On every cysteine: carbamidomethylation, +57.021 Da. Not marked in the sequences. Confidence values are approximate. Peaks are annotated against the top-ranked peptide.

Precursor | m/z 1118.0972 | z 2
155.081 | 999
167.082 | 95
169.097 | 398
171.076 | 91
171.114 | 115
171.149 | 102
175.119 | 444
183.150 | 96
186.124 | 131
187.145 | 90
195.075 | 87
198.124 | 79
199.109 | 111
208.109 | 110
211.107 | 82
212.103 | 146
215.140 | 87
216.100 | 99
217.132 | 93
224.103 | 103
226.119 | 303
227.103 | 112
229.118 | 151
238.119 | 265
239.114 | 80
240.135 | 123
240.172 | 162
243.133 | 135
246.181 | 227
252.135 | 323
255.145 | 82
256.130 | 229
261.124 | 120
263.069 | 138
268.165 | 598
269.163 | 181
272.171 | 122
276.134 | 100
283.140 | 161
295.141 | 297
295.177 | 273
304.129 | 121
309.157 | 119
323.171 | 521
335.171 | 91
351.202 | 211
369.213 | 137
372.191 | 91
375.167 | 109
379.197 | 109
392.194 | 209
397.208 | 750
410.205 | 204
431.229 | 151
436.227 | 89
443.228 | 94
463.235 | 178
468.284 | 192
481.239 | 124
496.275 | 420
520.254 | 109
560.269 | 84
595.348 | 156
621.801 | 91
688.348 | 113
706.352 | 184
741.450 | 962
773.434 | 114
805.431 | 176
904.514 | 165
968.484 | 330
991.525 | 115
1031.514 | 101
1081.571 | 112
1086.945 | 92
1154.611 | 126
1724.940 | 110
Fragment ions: 155.081 b2, 216.100 int SAG, 226.119 int GPA, 238.119 int PAS-H2O, 246.181 y2, 252.135 b3, 256.130 int PAS, 268.165 int PAV, 295.177 a4, 323.171 b4, 392.194 b5-H2O, 397.208 int PGLE, 410.205 b5, 431.229 int PAVY, 463.235 b6-H2O, 481.239 b6, 496.275 int PGLEV, 520.254 b7-H2O, 595.348 int PGLEVV, 688.348 b9-H2O, 706.352 b9, 741.450 y7, 904.514 y8, 968.484 b11, 1081.571 b12, 1154.611 y10
Proposed sequence: PGPASAGPAVYIYSYPGLEVVK [secure, 99%]
Modifications: none; Calculated monoisotopic mass: 2234.1623 Da; Error: +7.8 ppm; Bonds covered: 11 of 21; Order taken from the database: P1-G2, G7-A9, V10-Y11, Y13-S14, P16-V20, V21-K22

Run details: The sample originates from Chlamydomonas reinhardtii. Experimental condition: strain: M32; genotype: wild type; material: isolated cilia. Digestion enzyme: trypsin. The instrument was Q Exactive HF, and the fragmentation method was HCD.